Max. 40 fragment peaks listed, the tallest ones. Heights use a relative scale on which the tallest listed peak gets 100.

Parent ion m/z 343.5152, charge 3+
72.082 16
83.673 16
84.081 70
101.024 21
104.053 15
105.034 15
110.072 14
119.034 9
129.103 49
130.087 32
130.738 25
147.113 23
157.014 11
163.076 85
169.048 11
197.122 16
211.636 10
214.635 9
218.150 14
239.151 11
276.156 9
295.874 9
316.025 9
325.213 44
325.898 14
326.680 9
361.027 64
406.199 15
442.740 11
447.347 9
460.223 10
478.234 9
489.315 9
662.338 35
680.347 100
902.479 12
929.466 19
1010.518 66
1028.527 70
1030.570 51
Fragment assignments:
| m/z | ion |
|---|---|
| 147.11 | y1 +K |
| 218.15 | y2 +A |
| 478.23 | y4 +EM |
| 929.47 | y8 |
| 197.12 | b3^2 +VRH |
| 276.16 | b5^2 +GT |
| 680.35 | b6 +E |
| 406.20 | b7^2 +M |
| 129.10 | y1-H2O |
| 130.09 | y1-NH3 |
| 460.22 | y4-H2O |
| 239.15 | b2-NH3 |
| 662.34 | b6-H2O |
| 1028.53 | parent |
| 72.08 | imm. V |
| 84.08 | imm. K-NH3 |
| 104.05 | imm. M |
| 110.07 | imm. H |
Hits:
1. VRHGTEMAK (0.99)
Modified residues: none; Elemental formula: C42H73N15O13S; Calculated monoisotopic mass: 1027.5233 Da; Precursor error: +0.5 ppm; Bonds covered: 6 of 8; Protein match: Histidine decarboxylase (HDC, P19113); Order not fixed by the main ion series: R2-H3, G4-T5

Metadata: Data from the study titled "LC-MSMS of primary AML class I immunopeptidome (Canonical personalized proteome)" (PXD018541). In terms of species, the sample is from Homo sapiens. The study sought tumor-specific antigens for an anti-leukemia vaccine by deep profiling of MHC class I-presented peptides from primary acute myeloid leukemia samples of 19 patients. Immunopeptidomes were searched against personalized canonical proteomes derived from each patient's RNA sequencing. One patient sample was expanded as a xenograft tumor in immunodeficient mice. Protease: none. The instrument was Q Exactive HF.